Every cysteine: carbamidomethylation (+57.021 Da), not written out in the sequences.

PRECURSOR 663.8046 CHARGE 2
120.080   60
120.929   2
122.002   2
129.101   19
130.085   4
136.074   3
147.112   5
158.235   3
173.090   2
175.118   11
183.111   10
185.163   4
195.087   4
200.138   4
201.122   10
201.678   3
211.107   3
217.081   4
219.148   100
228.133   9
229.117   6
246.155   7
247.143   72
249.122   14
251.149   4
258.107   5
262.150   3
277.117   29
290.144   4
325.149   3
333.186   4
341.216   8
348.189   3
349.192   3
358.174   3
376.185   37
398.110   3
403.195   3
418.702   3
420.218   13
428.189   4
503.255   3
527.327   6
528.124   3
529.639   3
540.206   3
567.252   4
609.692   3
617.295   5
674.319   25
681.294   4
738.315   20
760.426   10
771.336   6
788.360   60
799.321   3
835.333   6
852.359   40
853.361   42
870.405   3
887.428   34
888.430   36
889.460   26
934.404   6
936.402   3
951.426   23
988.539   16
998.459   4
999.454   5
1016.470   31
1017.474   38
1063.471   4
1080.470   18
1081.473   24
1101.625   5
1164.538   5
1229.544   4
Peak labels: 175.12: y1 +R, 246.16: y2 +A, 333.19: y3 +S, 420.22: y4 +S, 567.25: y5 +M(+15.99), 681.29: y6 +N, 738.32: y7 +G, 852.36: y8 +N, 951.43: y9 +V, 1080.47: y10 +E, 247.14: b2 +VF, 376.19: b3 +E, 403.20: y4-NH3, 503.26: y5-CH4SO, 617.30: y6-CH4SO, 674.32: y7-CH4SO, 788.36: y8-CH4SO, 835.33: y8-NH3, 887.43: y9-CH4SO, 934.40: y9-NH3, 1016.47: y10-CH4SO, 358.17: b3-H2O, 219.15: a2, 348.19: a3, 201.12: internal EV-CO, 211.11: internal EV-H2O, 229.12: internal EV, 249.12: internal FE-CO, 277.12: internal FE, 120.08: F immonium, 853.36: y8 M+1, 888.43: y9-CH4SO M+1, 1017.47: y10-CH4SO M+1, 1081.47: y10 M+1
Best hit: VFEVNGNM(+15.99)SSAR
Assignment confidence: very high
Other possibilities: none
Molecular formula: C54H87N17O20S | Calculated monoisotopic mass: 1325.6034 Da | Mass error: -6.6 ppm | Matched intensity: 78% | Bond coverage: 10 of 11 | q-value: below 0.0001 | Species: Flavobacterium johnsoniae | Precursor neutral mass: 1325.595 Da

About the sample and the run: organism=Flavobacterium johnsoniae UW101. Experimental condition: strain: UW101; material: soluble fraction; extract: SDS-PAGE gel bands, trypsin digest. The proteins had been digested by trypsin. For these measurements the instrument was Orbitrap Fusion Lumos.